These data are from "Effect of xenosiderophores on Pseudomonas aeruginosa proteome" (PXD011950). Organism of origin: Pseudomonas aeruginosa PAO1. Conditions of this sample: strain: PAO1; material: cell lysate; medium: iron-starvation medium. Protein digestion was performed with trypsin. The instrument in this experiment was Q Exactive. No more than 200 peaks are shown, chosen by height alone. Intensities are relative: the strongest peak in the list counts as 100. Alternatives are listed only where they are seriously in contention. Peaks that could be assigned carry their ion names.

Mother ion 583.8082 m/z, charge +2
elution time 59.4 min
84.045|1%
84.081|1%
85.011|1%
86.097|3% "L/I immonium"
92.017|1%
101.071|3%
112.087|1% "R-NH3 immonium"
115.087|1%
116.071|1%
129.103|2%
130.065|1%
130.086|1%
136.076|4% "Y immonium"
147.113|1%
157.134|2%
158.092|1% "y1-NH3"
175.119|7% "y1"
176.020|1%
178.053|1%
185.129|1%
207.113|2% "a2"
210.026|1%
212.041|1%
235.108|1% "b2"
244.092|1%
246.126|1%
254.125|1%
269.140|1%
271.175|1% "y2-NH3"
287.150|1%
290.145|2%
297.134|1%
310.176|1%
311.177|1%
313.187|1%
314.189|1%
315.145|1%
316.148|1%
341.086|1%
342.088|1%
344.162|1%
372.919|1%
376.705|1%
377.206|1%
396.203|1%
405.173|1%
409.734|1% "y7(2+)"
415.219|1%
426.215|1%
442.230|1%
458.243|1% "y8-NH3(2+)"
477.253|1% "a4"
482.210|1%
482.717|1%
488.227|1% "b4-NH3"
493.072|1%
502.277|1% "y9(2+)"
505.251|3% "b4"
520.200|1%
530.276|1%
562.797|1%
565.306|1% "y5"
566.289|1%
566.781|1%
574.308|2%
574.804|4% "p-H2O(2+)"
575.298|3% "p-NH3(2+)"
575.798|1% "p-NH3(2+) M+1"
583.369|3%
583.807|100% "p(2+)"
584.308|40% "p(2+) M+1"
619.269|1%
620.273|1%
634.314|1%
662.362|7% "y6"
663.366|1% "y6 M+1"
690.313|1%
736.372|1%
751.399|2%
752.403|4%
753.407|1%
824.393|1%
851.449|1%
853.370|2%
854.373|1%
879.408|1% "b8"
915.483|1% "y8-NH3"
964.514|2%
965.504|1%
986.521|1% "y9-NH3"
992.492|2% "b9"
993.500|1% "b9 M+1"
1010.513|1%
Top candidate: YANRPGGYLR (confidence 99%)
Elemental formula: C52H79N17O14 | Error: +2.2 ppm | Intensity explained: 76% | Backbone bonds with an ion: 7 of 9 | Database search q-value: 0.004